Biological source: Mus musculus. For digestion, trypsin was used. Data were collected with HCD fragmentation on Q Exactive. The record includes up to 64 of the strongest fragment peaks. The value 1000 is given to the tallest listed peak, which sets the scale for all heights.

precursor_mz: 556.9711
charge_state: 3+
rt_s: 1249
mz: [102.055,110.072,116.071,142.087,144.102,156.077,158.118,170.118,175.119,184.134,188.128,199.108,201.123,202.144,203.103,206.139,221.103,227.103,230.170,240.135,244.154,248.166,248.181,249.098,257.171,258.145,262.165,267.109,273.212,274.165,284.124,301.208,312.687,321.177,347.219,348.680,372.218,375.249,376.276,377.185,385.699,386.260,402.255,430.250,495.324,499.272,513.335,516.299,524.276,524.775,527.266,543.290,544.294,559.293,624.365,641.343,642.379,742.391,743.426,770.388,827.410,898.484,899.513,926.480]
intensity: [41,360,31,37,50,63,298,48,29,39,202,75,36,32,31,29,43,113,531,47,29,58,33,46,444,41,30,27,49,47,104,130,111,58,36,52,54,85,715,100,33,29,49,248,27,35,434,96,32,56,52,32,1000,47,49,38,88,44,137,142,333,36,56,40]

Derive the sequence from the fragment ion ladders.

Given a precursor m/z of 556.9711 and a charge of 3+, the neutral mass equals 1667.891 Da.

From a start of water plus a proton (19.018), the y ions read from the C-terminal end:
y1 376.276: +357.258 = K(+229.16)
y2 513.335: +137.059 = H
y3 642.379: +129.044 = E
y4 743.426: +101.047 = T
y 899.513: +156.087 = perhaps R, or G + V (order unknown)
Delta (MH+ - last y): 769.39 = an open gap

b series from the N-terminal end, starting value H+ (1.007):
b1 301.208: +300.201 = A with the terminal +229.16
b2 430.250: +129.042 = E
b3 544.294: +114.044 = N
b4 641.343: +97.049 = P
b5 770.388: +129.045 = E
b6 827.410: +57.022 = G
b7 926.480: +99.070 = V

The spectrum is assigned to [TMT6plex]-AENPEGVTEHK[TMT6plex], calculated mass 1667.888 Da.

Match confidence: 0.99
Matched peaks:
- y1, 376.276
- y2, 513.335
- y2++, 257.171
- y3, 642.379
- y4, 743.426
- y4++, 372.218
- y6, 899.513
- b1, 301.208
- b2, 430.250
- b3, 544.294
- b4, 641.343
- b5, 770.388
- b6, 827.410
- b7, 926.480
- y2-H2O, 495.324
- y3-H2O, 624.365
- y3-H2O++, 312.687
- b3-NH3, 527.266
- a1, 273.212
- a2, 402.255
- a3, 516.299
- a5, 742.391
- a7, 898.484
- int. PE-CO, 199.108
- int. VT, 201.123
- int. PE, 227.103
- int. GVT-H2O, 240.135
- int. EH-H2O, 249.098
- int. GVT, 258.145
- int. EH, 267.109
- int. PEG, 284.124
- imm. E, 102.055
- imm. H, 110.072
- intact tag, 230.170